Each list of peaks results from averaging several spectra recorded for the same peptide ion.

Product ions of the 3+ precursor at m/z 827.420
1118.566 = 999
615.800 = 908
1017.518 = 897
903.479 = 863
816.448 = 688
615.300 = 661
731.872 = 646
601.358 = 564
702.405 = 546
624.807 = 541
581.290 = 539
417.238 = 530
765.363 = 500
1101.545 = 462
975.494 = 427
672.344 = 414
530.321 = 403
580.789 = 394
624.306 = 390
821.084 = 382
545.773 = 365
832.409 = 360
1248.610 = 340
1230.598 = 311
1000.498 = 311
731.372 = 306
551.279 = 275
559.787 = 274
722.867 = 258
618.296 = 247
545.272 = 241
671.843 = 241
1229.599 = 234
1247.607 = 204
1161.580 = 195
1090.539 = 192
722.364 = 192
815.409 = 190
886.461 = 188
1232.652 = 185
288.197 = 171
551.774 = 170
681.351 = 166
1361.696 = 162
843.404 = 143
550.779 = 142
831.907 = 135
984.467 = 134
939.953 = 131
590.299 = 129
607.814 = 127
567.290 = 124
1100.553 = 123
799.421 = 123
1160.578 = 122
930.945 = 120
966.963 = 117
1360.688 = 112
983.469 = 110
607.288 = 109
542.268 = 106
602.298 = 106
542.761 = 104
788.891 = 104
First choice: FVYAHFPIN(deam)ASITN(deam)SNTAIEIR (98%)
Stretches of unproven order: F1-A4, P7-I8, I21-R22
Peaks accounted for: 288.197 -> y2, 417.238 -> y3, 530.321 -> y4, 601.358 -> y5, 702.405 -> y6, 816.448 -> y7, 903.479 -> y8, 1232.652 -> y11, 1000.498 -> y18++, 618.296 -> b5, 765.363 -> b6, 975.494 -> b8, 1090.539 -> b9, 545.773 -> b9++, 1161.580 -> b10, 581.290 -> b10++, 1248.610 -> b11, 624.807 -> b11++, 1361.696 -> b12, 681.351 -> b12++, 731.872 -> b13++, 799.421 -> y7-NH3, 886.461 -> y8-NH3, 1101.545 -> y10-H2O, 551.279 -> y10-H2O++, 551.774 -> y10-NH3++, 607.814 -> y11-H2O++, 1230.598 -> b11-H2O, 615.800 -> b11-H2O++, 672.344 -> b12-H2O++, 722.867 -> b13-H2O++, 966.963 -> b18-H2O++, 590.299 -> a5

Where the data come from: The biological source of the sample is Zea mays. Method used for fragmentation: CID.